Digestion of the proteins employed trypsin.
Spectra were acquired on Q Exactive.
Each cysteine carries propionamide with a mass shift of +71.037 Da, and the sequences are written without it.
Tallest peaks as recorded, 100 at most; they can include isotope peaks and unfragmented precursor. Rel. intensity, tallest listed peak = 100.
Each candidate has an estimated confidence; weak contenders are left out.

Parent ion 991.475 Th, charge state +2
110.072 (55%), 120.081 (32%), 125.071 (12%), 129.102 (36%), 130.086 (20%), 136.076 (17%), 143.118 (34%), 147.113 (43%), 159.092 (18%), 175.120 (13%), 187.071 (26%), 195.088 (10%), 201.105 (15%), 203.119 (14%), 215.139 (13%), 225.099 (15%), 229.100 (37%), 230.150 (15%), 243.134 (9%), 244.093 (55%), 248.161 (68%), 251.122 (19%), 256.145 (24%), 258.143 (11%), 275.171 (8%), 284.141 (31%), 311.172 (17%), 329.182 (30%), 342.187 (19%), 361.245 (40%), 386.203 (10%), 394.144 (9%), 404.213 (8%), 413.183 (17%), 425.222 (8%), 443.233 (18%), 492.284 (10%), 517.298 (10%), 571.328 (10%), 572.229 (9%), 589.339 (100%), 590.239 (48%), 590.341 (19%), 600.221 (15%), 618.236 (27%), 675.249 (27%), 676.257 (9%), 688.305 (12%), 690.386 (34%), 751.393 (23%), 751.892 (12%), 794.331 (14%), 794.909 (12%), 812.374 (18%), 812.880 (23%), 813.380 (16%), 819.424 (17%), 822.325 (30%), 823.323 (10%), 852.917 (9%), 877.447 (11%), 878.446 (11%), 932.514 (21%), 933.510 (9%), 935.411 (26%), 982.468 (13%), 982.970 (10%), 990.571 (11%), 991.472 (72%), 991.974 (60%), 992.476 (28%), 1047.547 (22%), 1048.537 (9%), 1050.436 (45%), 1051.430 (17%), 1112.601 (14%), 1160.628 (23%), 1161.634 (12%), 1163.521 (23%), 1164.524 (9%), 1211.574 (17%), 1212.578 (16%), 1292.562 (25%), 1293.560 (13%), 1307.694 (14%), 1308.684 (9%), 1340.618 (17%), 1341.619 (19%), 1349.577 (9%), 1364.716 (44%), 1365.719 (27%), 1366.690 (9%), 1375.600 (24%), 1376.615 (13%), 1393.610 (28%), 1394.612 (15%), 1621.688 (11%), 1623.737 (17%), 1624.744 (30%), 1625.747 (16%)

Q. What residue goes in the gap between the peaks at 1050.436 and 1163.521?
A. Between the peaks lies a gap of 113.085, matching leucine or isoleucine (L/I), for which the residue mass is 113.084.

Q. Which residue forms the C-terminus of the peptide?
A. Lysine [K].

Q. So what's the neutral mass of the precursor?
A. 1980.935 Da = 2 × (m/z − 1.00728).

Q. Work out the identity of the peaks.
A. 110.072 -> immonium H, 120.081 -> immonium F, 129.102 -> y1-H2O, 130.086 -> y1-NH3, 147.113 -> y1, 195.088 -> internal-HG, 201.105 -> internal-PM-CO, 215.139 -> internal-LT, 225.099 -> internal-SH, 229.100 -> internal-PM, 230.150 -> y2-H2O, 243.134 -> internal-IE, 248.161 -> y2, 251.122 -> a2, 342.187 -> internal-PML, 361.245 -> y3, 394.144 -> b3, 443.233 -> internal-TPML, 492.284 -> y4, 571.328 -> y5-H2O, 589.339 -> y5, 590.239 -> a5, 590.341 -> y5 13C, 600.221 -> b5-H2O, 618.236 -> b5, 688.305 -> b12-H2O^2, 690.386 -> y6, 751.393 -> y13^2, 751.892 -> y13^2 13C, 794.331 -> a7, 794.909 -> y14^2, 819.424 -> y7, 822.325 -> b7, 823.323 -> b7 13C, 932.514 -> y8, 933.510 -> y8 13C, 935.411 -> b8, 982.468 -> p-H2O^2, 982.970 -> p-H2O^2 13C, 991.472 -> p^2, 991.974 -> p^2 13C, 992.476 -> p^2 13C2, 1047.547 -> y9, 1050.436 -> b9, 1051.430 -> b9 13C, 1160.628 -> y10, 1161.634 -> y10 13C, 1163.521 -> b10, 1164.524 -> b10 13C, 1292.562 -> b11, 1293.560 -> b11 13C, 1307.694 -> y11, 1364.716 -> y12, 1365.719 -> y12 13C, 1375.600 -> b12-H2O, 1376.615 -> b12-H2O 13C, 1393.610 -> b12, 1394.612 -> b12 13C

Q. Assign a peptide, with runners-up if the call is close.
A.
  FMDSHGFLDIETPMLTK (prob. 0.99)
Probable co-eluting peptide: GEGIPWEGNYSSWLEQK/2 at m/z 990.46, with 187.071 -> b2, 244.093 -> b3, 275.171 -> y2, 404.213 -> y3, 517.298 -> y4, 877.447 -> y7, 1211.574 -> y10, 1340.618 -> y11, 1623.737 -> y13